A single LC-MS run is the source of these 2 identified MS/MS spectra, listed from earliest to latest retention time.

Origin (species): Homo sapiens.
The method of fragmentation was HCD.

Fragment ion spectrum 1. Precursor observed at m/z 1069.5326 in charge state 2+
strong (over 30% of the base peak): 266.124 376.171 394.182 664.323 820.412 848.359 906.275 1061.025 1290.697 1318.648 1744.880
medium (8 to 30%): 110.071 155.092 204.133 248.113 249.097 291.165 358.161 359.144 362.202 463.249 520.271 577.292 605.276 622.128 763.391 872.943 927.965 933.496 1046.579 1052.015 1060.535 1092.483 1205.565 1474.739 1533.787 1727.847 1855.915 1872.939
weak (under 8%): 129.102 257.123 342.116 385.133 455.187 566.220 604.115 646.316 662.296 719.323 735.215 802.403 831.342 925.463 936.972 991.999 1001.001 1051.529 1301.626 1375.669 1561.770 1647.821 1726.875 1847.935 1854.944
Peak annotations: 110.071 Imm-H, 129.102 y1-H2O, 204.133 y2, 248.113 b2-H2O, 249.097 b2-NH3, 257.123 int(QQ), 266.124 b2, 291.165 y3, 362.202 y4, 376.171 b3-H2O, 394.182 b3, 455.187 int(PNGGE), 463.249 y5, 520.271 y6, 577.292 y7, 605.276 b5, 646.316 y8-H2O, 662.296 b6, 664.323 y8, 719.323 b7, 763.391 y9, 802.403 y10-H2O, 820.412 y10, 831.342 b8-NH3, 848.359 b8, 872.943 y19^2+, 927.965 y20-H2O^2+, 933.496 y11, 936.972 y20^2+, 991.999 y21-H2O^2+, 1001.001 y21^2+, 1046.579 y12, 1061.025 p-NH3^2+, 1092.483 b10, 1205.565 b11, 1290.697 y14, 1301.626 b12-NH3, 1318.648 b12, 1375.669 b13, 1474.739 b14, 1533.787 y17, 1561.770 b15, 1647.821 y18, 1726.875 y19-H2O, 1727.847 y19-NH3, 1744.880 y19, 1855.915 y20-NH3, 1872.939 y20
Top hit: HQQPNGGEPFLIGVSGGTASGK
How sure: confident, 99%
Taxon: Homo sapiens

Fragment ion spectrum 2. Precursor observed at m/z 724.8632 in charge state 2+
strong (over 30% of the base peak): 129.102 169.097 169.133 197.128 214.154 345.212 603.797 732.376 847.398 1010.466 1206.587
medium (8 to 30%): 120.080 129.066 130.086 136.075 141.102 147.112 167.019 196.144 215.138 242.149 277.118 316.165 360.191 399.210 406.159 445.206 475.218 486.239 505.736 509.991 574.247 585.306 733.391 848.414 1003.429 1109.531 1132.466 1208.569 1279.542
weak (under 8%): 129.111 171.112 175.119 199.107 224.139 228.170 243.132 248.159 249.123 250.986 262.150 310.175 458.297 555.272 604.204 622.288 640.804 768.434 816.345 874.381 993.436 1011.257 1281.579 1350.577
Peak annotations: 120.080 Imm-F, 136.075 Imm-Y, 169.133 int(PV-CO), 175.119 y1, 197.128 int(PV), 214.154 a2, 224.139 b2-H2O, 242.149 b2, 262.150 y2, 360.191 int(PVY), 399.210 y3, 475.218 int(PVYD), 486.239 y4, 505.736 y8^2+, 555.272 y9^2+, 585.306 y5, 603.797 y10^2+, 622.288 int(PVYDF), 732.376 y6, 847.398 y7, 993.436 y8-NH3, 1010.466 y8, 1109.531 y9, 1206.587 y10
Top hit: QIPVYDFVSHSR at M+1
How sure: fairly confident, 90%
Taxon: Homo sapiens